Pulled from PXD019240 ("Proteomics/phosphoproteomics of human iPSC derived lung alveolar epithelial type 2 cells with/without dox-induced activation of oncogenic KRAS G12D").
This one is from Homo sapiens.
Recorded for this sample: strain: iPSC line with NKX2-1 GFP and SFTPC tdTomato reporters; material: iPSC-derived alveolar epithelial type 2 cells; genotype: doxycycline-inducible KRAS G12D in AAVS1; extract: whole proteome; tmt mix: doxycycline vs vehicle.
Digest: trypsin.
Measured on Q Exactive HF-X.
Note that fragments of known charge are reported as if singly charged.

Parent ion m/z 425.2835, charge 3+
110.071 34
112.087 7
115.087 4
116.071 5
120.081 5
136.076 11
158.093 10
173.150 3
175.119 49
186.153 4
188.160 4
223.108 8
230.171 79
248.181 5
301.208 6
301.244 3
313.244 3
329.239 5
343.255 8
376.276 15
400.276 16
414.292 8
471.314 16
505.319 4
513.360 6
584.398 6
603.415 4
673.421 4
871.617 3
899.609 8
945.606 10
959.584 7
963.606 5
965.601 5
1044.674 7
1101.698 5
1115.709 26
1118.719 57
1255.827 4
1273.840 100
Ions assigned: y1 175.119; y3 603.415; y7 945.606; b1 329.239; b2 400.276; b3 471.314; b4 584.398; y1-NH3 158.093; y4-NH3 673.421; a1 301.244; prec 1273.840; R-NH3 immonium 112.087; tag ion 230.171
Top candidate: [+229.1629]-VAALSAK[+229.1629]R
Probability: 95%
Modifications: a TMT 6/10/11-plex tag on the N-terminus and a TMT 6/10/11-plex tag on K7
Monoisotopic mass: 1272.8284 Da
Mass error: +0.3 ppm
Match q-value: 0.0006
Source protein: Coiled-coil and C2 domain-containing protein 1B (CC2D1B, Q5T0F9)
Taxon: Homo sapiens